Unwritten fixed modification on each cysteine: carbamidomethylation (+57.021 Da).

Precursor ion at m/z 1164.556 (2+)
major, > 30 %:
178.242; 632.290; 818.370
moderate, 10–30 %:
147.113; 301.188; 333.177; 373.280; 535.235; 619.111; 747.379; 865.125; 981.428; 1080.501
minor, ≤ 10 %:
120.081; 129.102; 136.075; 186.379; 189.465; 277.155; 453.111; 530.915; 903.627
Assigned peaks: 129.10 (y1-H2O), 136.08 (imm. Y), 147.11 (y1), 277.16 (b2), 333.18 (y3), 535.24 (y5), 632.29 (y6), 818.37 (y7), 981.43 (y8), 1080.50 (y9)
Matches:
1. YLTENGLENTLVYWPSDEGK (confidence 0.90)
PTMs: none
Monoisotopic mass: 2327.0958 Da
Share of listed intensity explained: 62%
Backbone bonds with an ion: 8 of 19
Precursor neutral mass: 2327.097 Da
Stretches of unproven order: Y1-L2, T3-L11, S16-D17, E18-G19

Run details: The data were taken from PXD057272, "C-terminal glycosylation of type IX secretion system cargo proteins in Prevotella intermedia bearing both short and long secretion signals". The sample is from Prevotella intermedia ATCC 25611 = DSM 20706. Conditions of this sample: strain: ATCC 25611; medium: brain-heart infusion and tryptic soy broth with hemin, vitamin K and cysteine; time: 24 h growth. enzyme=trypsin. The experiment used Orbitrap Fusion Lumos as its mass spectrometer.